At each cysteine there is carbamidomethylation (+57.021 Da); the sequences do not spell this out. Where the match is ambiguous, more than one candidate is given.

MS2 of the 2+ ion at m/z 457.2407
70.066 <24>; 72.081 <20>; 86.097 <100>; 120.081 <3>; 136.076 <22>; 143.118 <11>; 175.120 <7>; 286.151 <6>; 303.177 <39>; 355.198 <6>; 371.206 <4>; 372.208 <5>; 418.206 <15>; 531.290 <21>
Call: [Gln->pyro-Glu]-QTGLLDQR (very high, 99%)
PTMs: cyclisation to pyroglutamate on the N-terminus | Elemental formula: C38H64N12O14 | Precursor mass error: +0.4 ppm | Matched intensity: 67% | Backbone bonds with an ion: 4 of 7 | Observed mass: 912.467 Da | Residues the ladder does not order: Q1-L4
Fragment ions: imm. L/I at 86.097 | y1 at 175.120 | y2-NH3 at 286.151 | y2 at 303.177 | y3 at 418.206 | y4 at 531.290

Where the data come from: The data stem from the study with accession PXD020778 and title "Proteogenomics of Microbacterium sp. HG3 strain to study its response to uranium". Material from Microbacterium sp. was analysed. Conditions of this sample: strain: HG3. The sample was digested using trypsin. Instrument: Q Exactive HF.